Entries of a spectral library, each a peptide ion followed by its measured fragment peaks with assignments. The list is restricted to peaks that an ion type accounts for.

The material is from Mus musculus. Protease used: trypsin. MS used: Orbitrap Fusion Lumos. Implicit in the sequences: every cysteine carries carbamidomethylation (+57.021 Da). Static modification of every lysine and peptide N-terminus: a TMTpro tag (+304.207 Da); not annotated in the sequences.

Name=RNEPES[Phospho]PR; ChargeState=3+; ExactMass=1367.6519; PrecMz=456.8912
(112.0867,52) [immonium R-NH3];
(157.1082,32) [y1-H2O];
(158.0922,67) [y1-NH3];
(175.1187,440) [y1];
(231.1611,76) [b1^2];
(254.1609,47) [y2-H2O];
(255.1449,120) [y2-NH3];
(272.1714,1000) [y2];
(284.1476,39) [y5-H3PO4^2];
(288.1827,57) [b2^2];
(305.2145,55) [whole tag];
(401.2304,70) [b4^2];
(470.2357,73) [y4-H3PO4];
(558.3320,112) [b2-NH3];
(676.4059,282) [a3];
(687.3744,127) [b3-NH3];
(696.3304,43) [y6-H3PO4];
(704.4008,291) [b3];
(810.3737,107) [y7-H3PO4];
(902.5012,230) [a5];
(930.4967,163) [b5];
(999.5176,439) [b6-H3PO4]
ID confidence: near certain

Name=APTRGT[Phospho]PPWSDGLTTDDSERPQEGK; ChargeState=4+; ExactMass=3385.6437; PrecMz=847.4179
(159.0912,17) [immonium W];
(305.2141,47) [whole tag];
(348.2560,13) [a1];
(365.7295,26) [b4^2];
(376.2512,56) [b1];
(381.1917,17) [int(PPW)];
(451.3195,97) [y1];
(468.2250,13) [int(PPWS)];
(484.7473,13) [b6^2];
(508.3403,24) [y2];
(583.2512,42) [int(PPWSD)];
(637.3817,12) [y3];
(787.4739,16) [b5];
(811.9262,17) [b13-H3PO4^2];
(862.4938,54) [y5];
(870.5107,1000) [b6-H3PO4];
(1018.5973,23) [y6];
(1234.6700,153) [y8];
(1349.6964,88) [y9];
(1452.7545,34) [b11-H3PO4];
(1565.7687,27) [y11];
(1666.8188,23) [y12];
(1836.9246,137) [y14];
(1939.9834,22) [b16-H3PO4];
(2038.9858,80) [y16];
(2225.0598,35) [y17];
(2304.1006,19) [y18-H2O];
(2322.1150,100) [y18]
ID confidence: near certain